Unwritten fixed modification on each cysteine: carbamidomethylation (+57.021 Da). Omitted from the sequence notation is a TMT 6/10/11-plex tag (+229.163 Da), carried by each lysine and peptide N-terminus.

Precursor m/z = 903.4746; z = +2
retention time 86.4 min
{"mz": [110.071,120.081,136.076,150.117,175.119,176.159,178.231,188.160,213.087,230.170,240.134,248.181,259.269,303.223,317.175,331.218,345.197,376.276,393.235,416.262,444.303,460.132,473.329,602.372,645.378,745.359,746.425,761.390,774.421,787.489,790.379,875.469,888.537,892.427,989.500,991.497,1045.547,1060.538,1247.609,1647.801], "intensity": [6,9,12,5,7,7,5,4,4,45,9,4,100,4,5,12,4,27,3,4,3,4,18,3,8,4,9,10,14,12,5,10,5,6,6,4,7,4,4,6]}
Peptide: TVESDVEALMNVNR
ID confidence: probable
Chemical formula: C72[13C]4H129N20[15N]O27S; Theoretical neutral mass: 1804.9192 Da; Precursor mass error: +8.5 ppm; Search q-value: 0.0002; From protein: Surfactin synthase subunit 3 (srfAC, Q08787); Residues: 1161-1174; Taxon: Bacillus subtilis; Residues whose order the peaks leave open: V2-E3, S4-D5, V6-E7, L9-N13
Assignments:
  175.119 y1
  230.170 tag ion
  303.223 a1
  331.218 b1
  761.390 b5
  989.500 b7
  1045.547 y9
  1060.538 b8
  1247.609 y11

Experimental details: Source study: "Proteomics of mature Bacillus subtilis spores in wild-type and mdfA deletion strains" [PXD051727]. Sample: Bacillus subtilis PY79. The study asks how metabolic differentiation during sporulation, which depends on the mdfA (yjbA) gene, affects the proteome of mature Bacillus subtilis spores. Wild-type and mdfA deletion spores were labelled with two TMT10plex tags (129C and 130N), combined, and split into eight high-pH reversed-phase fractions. Recorded for this sample: strain: PY79; material: mature spores; extract: high pH reversed-phase peptide fraction; fraction: 2. Proteins were proteolysed with trypsin. Acquisition instrument: Orbitrap Fusion.